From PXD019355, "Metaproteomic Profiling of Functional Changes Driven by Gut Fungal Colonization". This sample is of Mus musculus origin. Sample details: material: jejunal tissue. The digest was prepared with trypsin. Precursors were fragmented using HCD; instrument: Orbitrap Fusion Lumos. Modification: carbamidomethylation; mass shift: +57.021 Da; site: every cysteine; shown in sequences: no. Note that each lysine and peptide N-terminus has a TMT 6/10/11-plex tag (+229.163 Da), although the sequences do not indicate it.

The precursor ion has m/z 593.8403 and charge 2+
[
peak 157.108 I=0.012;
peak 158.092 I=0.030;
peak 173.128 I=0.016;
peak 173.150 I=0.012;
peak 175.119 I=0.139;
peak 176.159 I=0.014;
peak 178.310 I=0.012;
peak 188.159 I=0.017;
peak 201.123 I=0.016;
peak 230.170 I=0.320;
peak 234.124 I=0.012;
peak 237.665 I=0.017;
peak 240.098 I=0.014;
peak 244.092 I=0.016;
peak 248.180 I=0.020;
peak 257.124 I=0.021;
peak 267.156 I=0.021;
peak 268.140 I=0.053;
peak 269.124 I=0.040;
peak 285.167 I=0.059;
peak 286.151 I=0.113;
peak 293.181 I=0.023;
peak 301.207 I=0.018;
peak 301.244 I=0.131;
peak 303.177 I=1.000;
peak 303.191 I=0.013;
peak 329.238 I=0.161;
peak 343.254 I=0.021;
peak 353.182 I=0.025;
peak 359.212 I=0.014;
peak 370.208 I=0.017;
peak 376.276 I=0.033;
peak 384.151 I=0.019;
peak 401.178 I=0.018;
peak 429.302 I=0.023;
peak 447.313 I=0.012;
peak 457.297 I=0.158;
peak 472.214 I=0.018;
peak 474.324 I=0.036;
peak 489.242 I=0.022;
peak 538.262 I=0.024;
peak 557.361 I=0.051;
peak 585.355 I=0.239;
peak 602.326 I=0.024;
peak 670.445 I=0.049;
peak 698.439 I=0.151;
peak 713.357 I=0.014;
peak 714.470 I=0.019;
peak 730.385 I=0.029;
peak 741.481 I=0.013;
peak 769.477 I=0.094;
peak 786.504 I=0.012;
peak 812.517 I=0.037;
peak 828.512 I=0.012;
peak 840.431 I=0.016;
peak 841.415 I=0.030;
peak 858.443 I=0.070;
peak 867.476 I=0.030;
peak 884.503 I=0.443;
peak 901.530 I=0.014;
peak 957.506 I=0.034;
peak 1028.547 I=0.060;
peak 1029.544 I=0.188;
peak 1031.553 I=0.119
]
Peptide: VQQLADQR (0.99)
Modifications: only the fixed ones
Elemental formula: C47[13C]4H88N15[15N]O16
Calculated monoisotopic mass: 1185.6669 Da
Error: -0.7 ppm
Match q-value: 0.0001
Taxon: Mus musculus
Observed mass: 1185.666 Da
Order not fixed by the main ion series: none
Peak labels: 175.119 [y1], 303.177 [y2], 489.242 [y4], 602.326 [y5], 730.385 [y6], 858.443 [y7], 329.238 [b1], 457.297 [b2], 585.355 [b3], 698.439 [b4], 769.477 [b5], 884.503 [b6], 157.108 [y1-H2O], 158.092 [y1-NH3], 285.167 [y2-H2O], 286.151 [y2-NH3], 401.178 [y3-NH3], 472.214 [y4-NH3], 713.357 [y6-NH3], 840.431 [y7-H2O], 841.415 [y7-NH3], 867.476 [b6-NH3], 301.244 [a1], 429.302 [a2], 557.361 [a3], 670.445 [a4], 741.481 [a5], 244.092 [internal DQ], 257.124 [internal QQ], 370.208 [internal QQL], 230.170 [cleaved tag]